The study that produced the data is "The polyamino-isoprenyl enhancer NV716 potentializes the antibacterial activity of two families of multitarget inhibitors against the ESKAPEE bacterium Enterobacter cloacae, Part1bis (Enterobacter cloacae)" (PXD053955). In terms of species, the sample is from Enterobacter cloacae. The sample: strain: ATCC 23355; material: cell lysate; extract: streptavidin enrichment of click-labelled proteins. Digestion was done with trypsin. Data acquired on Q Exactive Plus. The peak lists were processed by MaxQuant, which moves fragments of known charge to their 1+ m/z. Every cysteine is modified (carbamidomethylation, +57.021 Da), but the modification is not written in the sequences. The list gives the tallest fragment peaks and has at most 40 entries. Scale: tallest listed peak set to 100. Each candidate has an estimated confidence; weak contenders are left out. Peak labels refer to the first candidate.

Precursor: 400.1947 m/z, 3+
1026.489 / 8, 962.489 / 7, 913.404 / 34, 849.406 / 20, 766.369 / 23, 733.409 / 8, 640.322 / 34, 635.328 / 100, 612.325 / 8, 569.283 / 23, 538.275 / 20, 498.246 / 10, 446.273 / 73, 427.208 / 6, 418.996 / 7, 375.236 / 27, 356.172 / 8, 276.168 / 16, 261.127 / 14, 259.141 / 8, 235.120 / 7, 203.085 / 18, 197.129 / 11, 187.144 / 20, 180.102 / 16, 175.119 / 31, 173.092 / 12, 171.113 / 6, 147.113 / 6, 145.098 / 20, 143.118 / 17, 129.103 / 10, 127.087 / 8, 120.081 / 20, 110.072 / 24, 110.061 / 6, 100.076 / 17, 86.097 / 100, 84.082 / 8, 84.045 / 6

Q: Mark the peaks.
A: [(635.328, "y5"), (86.097, "immonium L/I"), (913.404, "y7"), (175.119, "y1"), (110.072, "immonium H"), (766.369, "y6"), (538.275, "y4"), (849.406, "y7-64"), (145.098, "a2"), (261.127, "y4-17^2"), (173.092, "b2"), (1026.489, "y8"), (962.489, "y8-64"), (235.120, "PH internal"), (84.045, "immonium E-18")]

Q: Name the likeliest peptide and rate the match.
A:
1. ATIM(ox)MPHPER - fairly high

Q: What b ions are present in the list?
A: b2.

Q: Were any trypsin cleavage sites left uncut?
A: Zero.

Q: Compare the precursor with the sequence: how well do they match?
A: The m/z should be 400.1951 in theory, so the error is -1.0 ppm.

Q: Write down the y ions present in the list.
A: y1, y4, y5, y6, y7 and y8.